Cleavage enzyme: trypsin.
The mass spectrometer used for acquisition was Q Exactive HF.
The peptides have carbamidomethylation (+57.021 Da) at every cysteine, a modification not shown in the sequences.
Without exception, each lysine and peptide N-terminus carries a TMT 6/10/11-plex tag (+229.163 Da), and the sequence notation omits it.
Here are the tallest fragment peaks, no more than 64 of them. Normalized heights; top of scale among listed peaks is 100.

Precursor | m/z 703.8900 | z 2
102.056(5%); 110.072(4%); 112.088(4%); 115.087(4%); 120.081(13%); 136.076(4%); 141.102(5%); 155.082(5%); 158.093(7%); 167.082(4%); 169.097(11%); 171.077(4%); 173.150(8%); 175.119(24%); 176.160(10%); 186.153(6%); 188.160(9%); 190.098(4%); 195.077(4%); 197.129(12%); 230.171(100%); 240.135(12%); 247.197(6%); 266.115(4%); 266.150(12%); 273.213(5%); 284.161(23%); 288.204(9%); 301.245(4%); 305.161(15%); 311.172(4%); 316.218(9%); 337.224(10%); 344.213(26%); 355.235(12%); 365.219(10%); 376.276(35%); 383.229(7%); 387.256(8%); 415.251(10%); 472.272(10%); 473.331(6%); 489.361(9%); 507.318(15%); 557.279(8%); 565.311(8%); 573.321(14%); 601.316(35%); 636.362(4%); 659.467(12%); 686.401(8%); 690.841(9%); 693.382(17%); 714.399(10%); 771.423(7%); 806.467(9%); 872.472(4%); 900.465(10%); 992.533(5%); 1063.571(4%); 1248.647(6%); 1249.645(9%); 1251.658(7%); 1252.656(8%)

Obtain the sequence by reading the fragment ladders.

The precursor ion at m/z 703.8900 carries charge 2+, so its neutral mass is 1405.765 Da.

Here is the y series, read from the C-terminus and starting from water plus a proton (19.018):
y1 376.276: +357.258 = K(+229.16)
y2 507.318: +131.042 = M
y3 636.362: +129.044 = E
y4 693.382: +57.020 = G
y5 806.467: +113.085 = L/I
y ion 992.533: +186.066 = possibly W, or A + D, or E + G
y ion 1063.571: +71.038 = A
Difference between MH+ and the last y ion: 343.20 = N with the terminal +229.16

b ions: N-terminus first, starting mass one proton (1.007):
b1 344.213: +343.206 = N with the terminal +229.16
b2 415.251: +71.038 = A
b3 472.272: +57.021 = G
b4 601.316: +129.044 = E
b5 714.399: +113.083 = L/I
b6 771.423: +57.024 = G
b7 900.465: +129.042 = E
Delta mass, final b ion to full peptide (MH+ minus water): 488.30 = possibly K(+229.16) + M

NAGEIGEMK is the matched peptide, and its calculated mass is 1405.764 Da. The masses do not tell L from I, so that choice is not read from the ladders.

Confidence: almost certain
Peaks accounted for:
376.276 y1
507.318 y2
636.362 y3
693.382 y4
806.467 y5
992.533 y7
1063.571 y8
344.213 b1
415.251 b2
472.272 b3
601.316 b4
714.399 b5
771.423 b6
900.465 b7
316.218 a1
387.256 a2
573.321 a4
686.401 a5
872.472 a7
102.056 imm. E
230.171 whole tag